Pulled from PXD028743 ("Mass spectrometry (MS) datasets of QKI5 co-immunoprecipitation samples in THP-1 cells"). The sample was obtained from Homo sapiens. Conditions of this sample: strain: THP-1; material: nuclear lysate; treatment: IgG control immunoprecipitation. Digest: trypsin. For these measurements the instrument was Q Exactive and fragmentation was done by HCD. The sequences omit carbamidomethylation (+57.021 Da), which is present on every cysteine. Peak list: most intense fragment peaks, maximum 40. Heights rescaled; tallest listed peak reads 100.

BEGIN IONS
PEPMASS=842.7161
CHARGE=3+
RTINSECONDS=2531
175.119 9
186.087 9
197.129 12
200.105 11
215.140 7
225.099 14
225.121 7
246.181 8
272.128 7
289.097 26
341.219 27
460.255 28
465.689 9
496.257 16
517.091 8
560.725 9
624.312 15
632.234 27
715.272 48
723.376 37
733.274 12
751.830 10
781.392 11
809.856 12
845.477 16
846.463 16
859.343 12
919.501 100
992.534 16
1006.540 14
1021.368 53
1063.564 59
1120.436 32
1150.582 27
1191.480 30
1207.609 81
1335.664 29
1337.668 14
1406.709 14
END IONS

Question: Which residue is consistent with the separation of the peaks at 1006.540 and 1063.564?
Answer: Taking the difference yields 57.024, in agreement with glycine (G), residue mass 57.021.

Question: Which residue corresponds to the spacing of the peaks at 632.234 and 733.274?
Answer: Here the gap is 101.040, a match for threonine (T) with its residue mass of 101.048.

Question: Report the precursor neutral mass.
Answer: Applying (m/z − 1.00728) × 3 yields 2525.126 Da.

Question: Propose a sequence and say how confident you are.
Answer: SHDEYTCQVAQGSGSPVVQSFSR, probability 99%

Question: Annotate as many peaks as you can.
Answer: 175.119 y1; 186.087 internal QG; 197.129 internal PV; 200.105 internal AQ; 225.099 b2; 289.097 internal CQ; 460.255 y8^2; 496.257 y4; 560.725 b9^2; 624.312 y5; 632.234 b5; 715.272 b6-18; 723.376 y6; 733.274 b6; 919.501 y8; 1006.540 y9; 1021.368 b8; 1063.564 y10; 1120.436 b9; 1150.582 y11; 1191.480 b10; 1207.609 y12; 1335.664 y13; 1406.709 y14

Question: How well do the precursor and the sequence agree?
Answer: The theoretical value, m/z 842.7153, yields a relative error of +0.9 ppm.

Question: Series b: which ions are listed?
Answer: b2, b5, b6, b8, b9 and b10.

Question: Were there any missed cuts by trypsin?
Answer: There are none.